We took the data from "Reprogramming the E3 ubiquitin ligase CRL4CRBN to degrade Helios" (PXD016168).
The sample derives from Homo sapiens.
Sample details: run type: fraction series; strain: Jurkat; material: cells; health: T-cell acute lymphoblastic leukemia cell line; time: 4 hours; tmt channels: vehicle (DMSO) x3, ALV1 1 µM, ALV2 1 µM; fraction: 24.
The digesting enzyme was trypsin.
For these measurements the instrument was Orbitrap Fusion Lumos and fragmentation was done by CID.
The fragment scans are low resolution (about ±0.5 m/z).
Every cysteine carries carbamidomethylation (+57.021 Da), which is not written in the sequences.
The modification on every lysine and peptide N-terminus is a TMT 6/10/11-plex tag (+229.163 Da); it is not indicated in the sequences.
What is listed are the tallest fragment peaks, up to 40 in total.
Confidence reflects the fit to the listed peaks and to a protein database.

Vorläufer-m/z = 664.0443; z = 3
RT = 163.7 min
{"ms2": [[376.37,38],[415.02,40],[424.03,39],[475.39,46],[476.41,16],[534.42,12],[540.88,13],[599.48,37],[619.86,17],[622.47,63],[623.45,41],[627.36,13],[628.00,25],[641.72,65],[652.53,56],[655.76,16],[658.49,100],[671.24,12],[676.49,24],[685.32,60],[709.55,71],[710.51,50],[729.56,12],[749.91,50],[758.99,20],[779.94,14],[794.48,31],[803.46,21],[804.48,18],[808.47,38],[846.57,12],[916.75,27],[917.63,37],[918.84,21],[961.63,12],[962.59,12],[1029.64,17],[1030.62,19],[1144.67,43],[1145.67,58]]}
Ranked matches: {"WTASQLLDHSFVK": 0.99}
Mods: only the fixed ones
Elemental formula: C87[13C]8H146N20[15N]2O24
Monoisotopic mass: 1989.1089 Da
Precursor error: +1.1 ppm
Share of listed intensity explained: 38%
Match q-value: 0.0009
Stretches of unproven order: W1-Q5
Marked peaks:
376.37 y1+
424.03 y5++
475.39 y2+
476.41 y2+ iso1
622.47 y3+
641.72 b9++
685.32 b10++
709.55 y4+
803.46 b5+
846.57 y5+
961.63 y6+
1029.64 b7+
1144.67 b8+